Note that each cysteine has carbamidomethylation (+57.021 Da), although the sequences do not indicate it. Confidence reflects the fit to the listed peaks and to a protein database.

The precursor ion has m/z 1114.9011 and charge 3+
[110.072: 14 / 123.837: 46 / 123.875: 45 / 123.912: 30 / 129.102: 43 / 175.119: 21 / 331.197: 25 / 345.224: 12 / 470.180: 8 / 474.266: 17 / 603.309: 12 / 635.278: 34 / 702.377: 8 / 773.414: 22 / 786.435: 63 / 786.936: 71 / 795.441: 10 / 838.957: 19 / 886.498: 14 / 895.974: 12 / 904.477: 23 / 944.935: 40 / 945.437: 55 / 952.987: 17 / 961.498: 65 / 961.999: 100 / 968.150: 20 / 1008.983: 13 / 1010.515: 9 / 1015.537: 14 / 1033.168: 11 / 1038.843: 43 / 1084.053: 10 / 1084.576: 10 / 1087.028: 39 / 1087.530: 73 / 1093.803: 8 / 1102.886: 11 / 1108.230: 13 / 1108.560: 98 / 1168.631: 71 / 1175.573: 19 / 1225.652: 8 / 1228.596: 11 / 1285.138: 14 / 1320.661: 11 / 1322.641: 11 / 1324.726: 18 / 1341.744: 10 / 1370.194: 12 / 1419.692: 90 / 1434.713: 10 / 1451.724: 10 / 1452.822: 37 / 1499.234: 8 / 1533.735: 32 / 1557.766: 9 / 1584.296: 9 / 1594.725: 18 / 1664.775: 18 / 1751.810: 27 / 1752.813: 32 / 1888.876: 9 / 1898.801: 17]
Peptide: VKPDRTGVVTDGVKHSMNPFCEIAVEEAVR picked at isotope +2 (near certain)
Modified residues: only the fixed ones
Formula: C143H234N42O46S2
Monoisotopic mass: 3339.6704 Da
Backbone bonds with an ion: 18 of 29
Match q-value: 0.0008
Source protein: Electron transfer flavoprotein subunit beta (ETFB, P38117)
Precursor neutral mass: 3341.681 Da (M+2 peak)
Fragment annotation: y(1) +R (175.119), y(3) +AV (345.224), y(4) +E (474.266), y(5) +E (603.309), y(6) +V (702.377), y(7) +A (773.414), y(8) +I (886.498), y(9) +E (1015.537), y(10) +C (1175.573), y(11) +F (1322.641), y(12) +P (1419.692), y(13) +N (1533.735), y(14) +M (1664.775), y(15) +S (1751.810), y(16) +H (1888.876), y(16)++ (944.935), y(17)++ +K (1008.983), y(19)++ +GV (1087.028), b(11) (1168.631), b(12) +G (1225.652), b(13) +V (1324.726), b(14) +K (1452.822), b(15)++ +H (795.441), b(16)++ +S (838.957), b(17)++ +M (904.477), b(18)++ +N (961.498), y(23)-H2O++ (1285.138), b(15)-H2O++ (786.435), b(18)-NH3++ (952.987), p-H2O+++ (1108.230), p-NH3+++ (1108.560), internal HSMN (470.180), imm(H) (110.072), b(15)-H2O++ iso1 (786.936), y(16)++ iso1 (945.437), b(18)++ iso1 (961.999), y(19)++ iso1 (1087.530), y(15) iso1 (1752.813)

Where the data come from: Sample: Homo sapiens. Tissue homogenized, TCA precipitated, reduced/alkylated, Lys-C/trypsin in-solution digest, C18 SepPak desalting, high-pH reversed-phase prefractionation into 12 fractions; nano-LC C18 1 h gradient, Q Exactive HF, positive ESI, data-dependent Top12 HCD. Conditions of this sample: material: right atrium biopsy; clinical group: mitral valve regurgitation; fraction: 8. Peptides were generated by digestion with trypsin. How were the ions fragmented? By HCD.